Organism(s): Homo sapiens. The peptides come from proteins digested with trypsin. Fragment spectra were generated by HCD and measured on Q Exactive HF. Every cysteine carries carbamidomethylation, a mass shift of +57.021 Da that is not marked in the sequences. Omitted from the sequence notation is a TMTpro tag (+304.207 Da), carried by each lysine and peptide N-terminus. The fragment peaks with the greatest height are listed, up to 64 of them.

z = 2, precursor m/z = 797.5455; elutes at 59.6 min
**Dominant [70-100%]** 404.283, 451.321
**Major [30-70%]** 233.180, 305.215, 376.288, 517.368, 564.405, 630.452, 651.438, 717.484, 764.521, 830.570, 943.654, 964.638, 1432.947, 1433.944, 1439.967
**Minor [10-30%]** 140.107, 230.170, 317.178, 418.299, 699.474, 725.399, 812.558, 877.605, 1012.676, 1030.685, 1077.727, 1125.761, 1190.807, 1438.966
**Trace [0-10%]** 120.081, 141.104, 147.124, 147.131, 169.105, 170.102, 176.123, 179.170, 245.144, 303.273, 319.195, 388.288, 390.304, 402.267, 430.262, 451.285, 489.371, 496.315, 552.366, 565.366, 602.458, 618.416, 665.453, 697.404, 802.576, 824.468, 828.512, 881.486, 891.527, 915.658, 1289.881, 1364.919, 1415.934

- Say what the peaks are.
  451.32 -> y1 | 564.41 -> y2 | 651.44 -> y3 | 764.52 -> y4 | 877.61 -> y5 | 964.64 -> y6 | 1077.73 -> y7 | 1190.81 -> y8 | 404.28 -> b1 | 517.37 -> b2 | 630.45 -> b3 | 717.48 -> b4 | 830.57 -> b5 | 943.65 -> b6 | 1030.69 -> b7 | 699.47 -> b4-H2O | 812.56 -> b5-H2O | 1012.68 -> b7-H2O | 1125.76 -> b8-H2O | 376.29 -> a1 | 489.37 -> a2 | 602.46 -> a3 | 802.58 -> a5 | 915.66 -> a6 | 305.22 -> tag ion

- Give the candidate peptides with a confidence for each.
  VLLSLLSIK
Reliability: 99%
Lower-ranked matches: none in contention

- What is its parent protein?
  DDB1- and CUL4-associated factor 1 (DCAF1, Q9Y4B6), residues 737 to 745.

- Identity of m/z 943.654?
  It is b6 at m/z 943.654: the first 6 residues (VLLSLL), charge 1+.

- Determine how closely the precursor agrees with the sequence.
  Expected m/z 797.5436; deviation +2.4 ppm.

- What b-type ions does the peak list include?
  b1, b2, b3, b4, b5, b6 and b7.